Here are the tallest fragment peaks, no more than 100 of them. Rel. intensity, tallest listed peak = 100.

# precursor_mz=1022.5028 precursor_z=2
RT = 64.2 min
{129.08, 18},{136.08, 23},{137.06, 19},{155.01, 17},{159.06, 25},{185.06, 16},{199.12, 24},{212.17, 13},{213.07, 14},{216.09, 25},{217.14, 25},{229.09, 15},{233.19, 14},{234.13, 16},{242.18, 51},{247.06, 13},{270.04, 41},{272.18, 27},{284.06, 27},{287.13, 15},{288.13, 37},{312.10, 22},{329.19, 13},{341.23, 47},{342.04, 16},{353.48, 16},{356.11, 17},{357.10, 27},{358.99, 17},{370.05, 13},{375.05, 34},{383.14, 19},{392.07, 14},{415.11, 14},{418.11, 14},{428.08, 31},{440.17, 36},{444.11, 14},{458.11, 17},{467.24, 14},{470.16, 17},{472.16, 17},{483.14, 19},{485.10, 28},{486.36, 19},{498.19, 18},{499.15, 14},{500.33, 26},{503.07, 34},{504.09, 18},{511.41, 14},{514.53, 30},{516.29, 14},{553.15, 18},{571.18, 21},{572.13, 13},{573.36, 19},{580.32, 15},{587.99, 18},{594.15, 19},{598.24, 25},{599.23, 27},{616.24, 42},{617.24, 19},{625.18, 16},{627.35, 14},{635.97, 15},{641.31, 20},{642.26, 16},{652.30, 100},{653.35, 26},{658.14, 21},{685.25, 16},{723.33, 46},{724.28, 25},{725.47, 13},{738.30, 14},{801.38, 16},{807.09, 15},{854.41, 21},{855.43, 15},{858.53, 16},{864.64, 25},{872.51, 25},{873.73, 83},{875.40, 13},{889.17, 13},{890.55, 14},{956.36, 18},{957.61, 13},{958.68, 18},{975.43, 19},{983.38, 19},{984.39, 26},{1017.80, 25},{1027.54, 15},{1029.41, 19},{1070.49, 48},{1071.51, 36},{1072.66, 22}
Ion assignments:
  155.01 y1
  242.18 y2
  341.23 y3
  440.17 y4
  652.30 y6
  723.33 y7
  854.41 y8
  983.38 y9
  1070.49 y10
  635.97 y12++
  217.14 b2
  288.13 b3
  375.05 b4
  503.07 b5
  616.24 b6
  875.40 b9
  270.04 b3-H2O
  357.10 b4-H2O
  485.10 b5-H2O
  598.24 b6-H2O
  599.23 b6-NH3
  685.25 b7-H2O
  956.36 b10-H2O
  617.24 b6 isotope
  653.35 y6 isotope
  724.28 y7 isotope
  1071.51 y10 isotope
Proposed peptide: DTASQISATVSEMAPDVVSK[+8.0142] (confidence 0.99)
Molecular formula: C78[13C]6H142N20[15N]2O34S; Calculated mass: 2042.9921 Da; Error: -0.5 ppm; Cleavages seen: 16 of 19; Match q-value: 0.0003; From protein: Protein SNQ2 (SNQ2, P32568); Residues: 58-77; Species: Saccharomyces cerevisiae; Observed mass: 2042.991 Da; Order taken from the database: D1-T2, S7-A8, P15-D16

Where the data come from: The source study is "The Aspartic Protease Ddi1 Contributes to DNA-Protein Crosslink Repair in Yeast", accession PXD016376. The analysed material came from Saccharomyces cerevisiae. The sample: material: chromatin fraction. Proteins were proteolysed with trypsin. These are HCD spectra acquired on Orbitrap Fusion. Expect fragment mass errors of up to 0.5 m/z.